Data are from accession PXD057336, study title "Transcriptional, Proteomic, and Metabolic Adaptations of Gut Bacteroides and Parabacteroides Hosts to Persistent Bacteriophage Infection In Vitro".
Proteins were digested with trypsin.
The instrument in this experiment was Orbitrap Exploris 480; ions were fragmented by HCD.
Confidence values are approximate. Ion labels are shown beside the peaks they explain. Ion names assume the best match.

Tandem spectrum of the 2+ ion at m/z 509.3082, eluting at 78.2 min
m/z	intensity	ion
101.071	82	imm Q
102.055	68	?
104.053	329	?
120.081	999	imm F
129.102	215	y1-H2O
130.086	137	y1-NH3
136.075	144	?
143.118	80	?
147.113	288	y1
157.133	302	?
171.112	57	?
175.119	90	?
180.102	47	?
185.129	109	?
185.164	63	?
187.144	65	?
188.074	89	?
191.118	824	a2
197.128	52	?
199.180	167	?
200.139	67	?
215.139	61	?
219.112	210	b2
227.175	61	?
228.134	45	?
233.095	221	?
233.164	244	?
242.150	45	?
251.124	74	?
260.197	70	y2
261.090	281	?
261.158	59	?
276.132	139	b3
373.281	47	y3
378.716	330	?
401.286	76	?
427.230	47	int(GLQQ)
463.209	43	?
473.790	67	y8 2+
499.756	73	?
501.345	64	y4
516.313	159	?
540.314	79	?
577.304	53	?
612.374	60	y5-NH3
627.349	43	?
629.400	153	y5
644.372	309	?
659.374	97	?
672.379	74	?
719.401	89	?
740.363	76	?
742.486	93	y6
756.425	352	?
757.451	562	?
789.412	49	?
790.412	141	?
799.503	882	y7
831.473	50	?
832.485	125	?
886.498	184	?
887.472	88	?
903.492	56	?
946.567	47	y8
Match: AFGLQQLIK
Posterior probability: 99%
Modified residues: none
Molecular formula: C48H80N12O12
Theoretical neutral mass: 1016.6019 Da
Precursor error: -0.0 ppm
Explained intensity: 43%
Cleavages seen: 8 of 8
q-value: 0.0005
Precursor neutral mass: 1016.602 Da
Residues whose order the peaks leave open: none
Another precursor seems to contribute: MEIQDILR, charge 2, m/z 509.27; its peaks: 175.119: y1 | 261.090: b2 | 401.286: y3 | 516.313: y4 | 644.372: y5 | 886.498: y7